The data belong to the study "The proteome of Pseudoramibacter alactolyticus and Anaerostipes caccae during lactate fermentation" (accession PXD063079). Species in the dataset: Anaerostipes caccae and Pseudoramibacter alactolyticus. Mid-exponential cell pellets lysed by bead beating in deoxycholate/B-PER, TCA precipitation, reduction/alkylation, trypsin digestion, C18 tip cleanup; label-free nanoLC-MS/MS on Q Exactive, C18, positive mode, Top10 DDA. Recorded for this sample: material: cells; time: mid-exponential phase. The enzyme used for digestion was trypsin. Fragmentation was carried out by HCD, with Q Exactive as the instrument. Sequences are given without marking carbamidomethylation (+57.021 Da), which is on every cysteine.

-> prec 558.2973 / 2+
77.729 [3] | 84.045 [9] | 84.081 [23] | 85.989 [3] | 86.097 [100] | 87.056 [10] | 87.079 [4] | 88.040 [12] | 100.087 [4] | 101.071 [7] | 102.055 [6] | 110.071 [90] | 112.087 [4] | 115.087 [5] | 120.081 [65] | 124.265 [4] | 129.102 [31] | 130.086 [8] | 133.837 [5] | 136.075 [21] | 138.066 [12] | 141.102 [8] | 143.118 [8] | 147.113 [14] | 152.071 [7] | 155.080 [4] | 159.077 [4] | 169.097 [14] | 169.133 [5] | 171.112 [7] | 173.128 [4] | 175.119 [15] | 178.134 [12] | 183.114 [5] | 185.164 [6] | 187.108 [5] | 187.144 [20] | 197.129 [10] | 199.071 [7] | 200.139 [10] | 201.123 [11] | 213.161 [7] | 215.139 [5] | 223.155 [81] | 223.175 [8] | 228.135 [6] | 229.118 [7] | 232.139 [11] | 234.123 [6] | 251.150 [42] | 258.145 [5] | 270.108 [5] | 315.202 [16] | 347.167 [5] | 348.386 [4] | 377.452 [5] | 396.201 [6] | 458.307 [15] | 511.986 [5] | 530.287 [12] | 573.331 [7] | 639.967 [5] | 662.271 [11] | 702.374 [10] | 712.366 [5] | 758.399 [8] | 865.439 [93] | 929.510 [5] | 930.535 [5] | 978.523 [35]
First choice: HIYEDLLGR (0.99)
Modifications: none
Formula: C50H78N14O15
Calculated monoisotopic mass: 1114.5771 Da
Mass error: +2.6 ppm
Matched intensity: 57%
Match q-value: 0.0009
Organism: Pseudoramibacter alactolyticus
Peaks accounted for:
mz,ion
175.119,y(1)
232.139,y(2)
458.307,y(4)
573.331,y(5)
702.374,y(6)
865.439,y(7)
978.523,y(8)
251.150,b(2)
396.201,b(3)-H2O
223.155,a(2)
143.118,int(LG-CO)
171.112,int(LG)
201.123,int(DL-CO)
229.118,int(DL)
84.045,imm(E-H2O)
86.097,imm(L/I)
88.040,imm(D)
102.055,imm(E)
110.071,imm(H)
112.087,imm(R-NH3)
136.075,imm(Y)